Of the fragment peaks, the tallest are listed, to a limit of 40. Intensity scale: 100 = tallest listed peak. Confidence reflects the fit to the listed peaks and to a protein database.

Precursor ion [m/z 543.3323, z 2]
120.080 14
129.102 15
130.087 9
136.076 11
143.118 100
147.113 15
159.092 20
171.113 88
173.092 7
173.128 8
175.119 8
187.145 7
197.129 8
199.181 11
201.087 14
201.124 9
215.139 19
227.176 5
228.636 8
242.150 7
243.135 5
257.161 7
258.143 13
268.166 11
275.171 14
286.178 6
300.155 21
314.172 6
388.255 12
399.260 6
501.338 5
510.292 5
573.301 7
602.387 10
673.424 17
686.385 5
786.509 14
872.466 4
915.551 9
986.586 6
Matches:
#1 VAELATLIQK - 0.99
Elemental formula: C49H88N12O15
Monoisotopic mass: 1084.6492 Da
Precursor error: +0.8 ppm
Organism: Gallus gallus
Measured neutral mass: 1084.650 Da
Explained peaks: 129.102: y1-H2O, 130.087: y1-NH3, 143.118: a2, 147.113: y1, 171.113: b2, 173.092: int. AT, 187.145: int. TL-CO, 197.129: int. TL-H2O, 199.181: int. LI-CO, 201.087: int. AE, 215.139: int. TL, 227.176: int. LI, 242.150: int. IQ, 243.135: int. EL, 257.161: y2-H2O, 258.143: y2-NH3, 268.166: int. LAT-H2O, 275.171: y2, 286.178: int. LAT, 300.155: b3, 314.172: int. AEL, 388.255: y3, 399.260: int. LATL, 501.338: y4, 602.387: y5, 673.424: y6, 786.509: y7, 915.551: y8, 986.586: y9

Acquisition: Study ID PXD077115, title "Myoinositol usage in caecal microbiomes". Source species: Gallus gallus. The digesting enzyme was trypsin. The measurements used Q Exactive HF as the mass spectrometer and HCD for fragmentation.